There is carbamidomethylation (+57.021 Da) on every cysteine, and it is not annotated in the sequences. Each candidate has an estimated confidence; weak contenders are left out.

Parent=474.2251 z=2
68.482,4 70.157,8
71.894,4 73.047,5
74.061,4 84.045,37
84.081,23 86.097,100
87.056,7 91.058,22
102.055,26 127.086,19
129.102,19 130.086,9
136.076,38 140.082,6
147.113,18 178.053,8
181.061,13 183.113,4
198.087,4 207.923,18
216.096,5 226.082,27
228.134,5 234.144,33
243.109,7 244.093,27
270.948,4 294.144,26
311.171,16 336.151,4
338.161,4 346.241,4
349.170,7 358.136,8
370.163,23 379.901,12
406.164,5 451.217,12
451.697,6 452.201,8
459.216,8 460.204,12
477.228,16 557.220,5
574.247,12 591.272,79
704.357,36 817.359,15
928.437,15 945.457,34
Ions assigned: {"147.113": "y(1)", "234.144": "y(2)", "349.170": "y(3)", "477.228": "y(4)", "591.272": "y(5)", "704.357": "y(6)", "244.093": "b(2)", "129.102": "y(1)-H2O", "130.086": "y(1)-NH3", "459.216": "y(4)-H2O", "460.204": "y(4)-NH3", "574.247": "y(5)-NH3", "226.082": "b(2)-H2O", "102.055": "a(1)", "216.096": "a(2)", "228.134": "int NI", "243.109": "int NQ", "358.136": "int NQD", "84.045": "Imm-E-H2O", "84.081": "Imm-K-NH3", "86.097": "Imm-L/I", "87.056": "Imm-N"}
Possible identities:
* ENINQDSK, 99%
Formula: C37H62N12O17
Precursor mass error: +0.1 ppm
Bond coverage: 6 of 7
Neutral mass: 946.436 Da
Order not shown by the fragments: E1-N2

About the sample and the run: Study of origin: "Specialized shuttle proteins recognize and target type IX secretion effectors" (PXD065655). Species sampled: Flavobacterium johnsoniae. Sample conditions: strain: CJ1827 (streptomycin-resistant derivative of ATCC 17061); material: cell lysate; medium: Casitone Yeast Extract (CYE); extract: anti-GFP co-immunoprecipitation after DSSO cross-linking. The protein sample was treated with trypsin for digestion. Spectrometer: Q Exactive Plus. Fragment peaks have been charge-reduced to 1+ wherever their charge could be determined.